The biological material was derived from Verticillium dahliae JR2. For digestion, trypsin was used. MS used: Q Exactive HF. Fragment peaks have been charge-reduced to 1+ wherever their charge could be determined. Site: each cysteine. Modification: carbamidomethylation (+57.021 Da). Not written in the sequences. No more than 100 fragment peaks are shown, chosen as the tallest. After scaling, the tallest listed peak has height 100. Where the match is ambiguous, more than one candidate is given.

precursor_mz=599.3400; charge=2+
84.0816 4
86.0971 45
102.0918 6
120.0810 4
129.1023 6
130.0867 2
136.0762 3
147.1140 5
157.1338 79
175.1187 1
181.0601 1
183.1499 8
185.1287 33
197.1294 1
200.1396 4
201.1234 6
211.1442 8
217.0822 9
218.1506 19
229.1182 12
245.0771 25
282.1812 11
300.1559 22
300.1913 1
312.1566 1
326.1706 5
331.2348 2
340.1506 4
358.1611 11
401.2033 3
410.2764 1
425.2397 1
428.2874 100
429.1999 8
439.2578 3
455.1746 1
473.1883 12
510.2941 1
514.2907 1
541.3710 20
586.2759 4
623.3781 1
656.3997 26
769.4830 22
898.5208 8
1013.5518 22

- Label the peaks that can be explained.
  147.1140 is y1 | 218.1506 is y2 | 331.2348 is y3 | 428.2874 is y4 | 541.3710 is y5 | 656.3997 is y6 | 769.4830 is y7 | 898.5208 is y8 | 1013.5518 is y9 | 185.1287 is b2 | 300.1559 is b3 | 429.1999 is b4 | 129.1023 is y1-H2O | 130.0867 is y1-NH3 | 200.1396 is y2-H2O | 201.1234 is y2-NH3 | 410.2764 is y4-H2O | 157.1338 is a2 | 401.2033 is a4 | 183.1499 is int IP-CO | 211.1442 is int IP | 217.0822 is int DE-CO | 229.1182 is int LD | 245.0771 is int DE | 282.1812 is int PIA | 326.1706 is int DIP | 340.1506 is int LDE-H2O | 358.1611 is int LDE | 439.2578 is int IDIP | 473.1883 is int DEID | 84.0816 is immonium K-NH3 | 86.0971 is immonium L/I

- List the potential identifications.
  ALDEIDIPIAK
Confidence: 0.99

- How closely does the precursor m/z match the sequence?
  theoretical_mz=599.3399; error=+0.2 ppm.

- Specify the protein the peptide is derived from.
  Carbamoyl phosphate synthase arginine-specific large chain, mitochondrial (BJF96_g2060, A0AA45APW2), residues 219 to 229; number of other genes with the same peptide: 1.

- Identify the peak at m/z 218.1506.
  m/z 218.1506 is identified as y2, representing the last 2 residues (AK), charge 1+.

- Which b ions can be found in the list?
  b2, b3 and b4.